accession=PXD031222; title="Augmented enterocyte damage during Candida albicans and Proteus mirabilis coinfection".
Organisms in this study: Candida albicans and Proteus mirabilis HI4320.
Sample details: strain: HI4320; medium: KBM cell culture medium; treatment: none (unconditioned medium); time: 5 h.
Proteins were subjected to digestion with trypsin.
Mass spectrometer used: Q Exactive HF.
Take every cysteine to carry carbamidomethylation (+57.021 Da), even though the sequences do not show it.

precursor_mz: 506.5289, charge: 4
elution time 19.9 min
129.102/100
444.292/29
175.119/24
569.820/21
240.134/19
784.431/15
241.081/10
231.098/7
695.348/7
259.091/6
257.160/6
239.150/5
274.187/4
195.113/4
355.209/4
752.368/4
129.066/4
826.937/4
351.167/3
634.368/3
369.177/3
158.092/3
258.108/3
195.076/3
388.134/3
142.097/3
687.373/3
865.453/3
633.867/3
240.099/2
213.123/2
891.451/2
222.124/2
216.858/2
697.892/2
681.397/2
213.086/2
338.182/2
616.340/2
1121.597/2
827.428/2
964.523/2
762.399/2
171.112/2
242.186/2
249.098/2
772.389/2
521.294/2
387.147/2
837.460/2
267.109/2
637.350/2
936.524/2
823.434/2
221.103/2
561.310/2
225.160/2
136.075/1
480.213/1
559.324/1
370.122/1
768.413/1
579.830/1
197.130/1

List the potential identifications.
IKEEEQKPTRPAGDGIVR - 99%

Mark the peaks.
y1 (175.12); y2 (274.19); y4 (444.29); y5 (559.32); y6 (616.34); y7 (687.37); y8 (784.43); y10++ (521.29); y11++ (569.82); y12++ (633.87); y13++ (697.89); y15++ (826.94); b2 (242.19); y1-NH3 (158.09); y2-NH3 (257.16); y11-NH3 (1121.60); y11-NH3++ (561.31); b2-NH3 (225.16); int(PTR) (355.21); int(EEE-H2O) (370.12); int(EEE) (388.13); y12++ isotope (634.37)

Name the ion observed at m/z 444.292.
That's y4 at m/z 444.292, in other words the last 4 residues (GIVR), charge 1+.